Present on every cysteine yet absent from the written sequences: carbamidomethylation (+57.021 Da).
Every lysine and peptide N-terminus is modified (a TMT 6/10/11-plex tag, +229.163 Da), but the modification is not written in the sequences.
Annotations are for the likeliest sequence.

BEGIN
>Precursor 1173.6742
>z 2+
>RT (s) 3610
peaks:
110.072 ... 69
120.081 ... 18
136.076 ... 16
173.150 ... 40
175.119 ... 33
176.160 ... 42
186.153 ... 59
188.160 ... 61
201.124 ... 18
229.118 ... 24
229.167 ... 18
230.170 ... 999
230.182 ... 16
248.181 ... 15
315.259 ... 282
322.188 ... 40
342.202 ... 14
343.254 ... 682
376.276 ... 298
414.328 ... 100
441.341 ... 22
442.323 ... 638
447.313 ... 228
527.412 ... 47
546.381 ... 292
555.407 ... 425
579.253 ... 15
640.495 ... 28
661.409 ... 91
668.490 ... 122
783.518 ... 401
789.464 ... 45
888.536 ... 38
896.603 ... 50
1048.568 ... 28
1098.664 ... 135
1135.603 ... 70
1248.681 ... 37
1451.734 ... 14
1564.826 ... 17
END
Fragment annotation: 201.124 -> int. LS; 229.118 -> int. LD; 230.170 -> whole tag; 315.259 -> a1; 342.202 -> int. LLD; 343.254 -> b1; 376.276 -> y1; 414.328 -> a2; 442.323 -> b2; 447.313 -> y2; 527.412 -> a3; 546.381 -> y3; 555.407 -> b3; 640.495 -> a4; 661.409 -> y4; 668.490 -> b4; 783.518 -> b5; 789.464 -> y5; 888.536 -> y6; 896.603 -> b6; 1048.568 -> y7; 1098.664 -> b8; 1135.603 -> y8; 1248.681 -> y9
What it could be:
1. LVLLDLSDISCVQDVAK, 0.99
Elemental formula: C98[13C]8H182N22[15N]2O32S
Calculated monoisotopic mass: 2345.3282 Da
Mass error: +2.4 ppm
Matched intensity: 91%
Bond coverage: 15 of 16
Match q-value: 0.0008
Precursor neutral mass: 2345.334 Da

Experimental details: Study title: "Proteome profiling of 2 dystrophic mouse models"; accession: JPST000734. The analysed material came from Mus musculus. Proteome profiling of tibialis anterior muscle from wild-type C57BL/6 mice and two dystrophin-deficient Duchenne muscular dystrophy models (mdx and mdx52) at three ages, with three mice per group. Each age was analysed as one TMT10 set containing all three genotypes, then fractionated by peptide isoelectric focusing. The sample: strain: C57BL/6 background; material: tibialis anterior muscle; health: mixed: healthy and Duchenne muscular dystrophy models; time: 80 weeks of age; multiplexed genotypes: wild type, mdx, mdx52 (3 mice each); fraction: IEF fraction 13. Proteolysis: trypsin. Acquired on Q Exactive with HCD.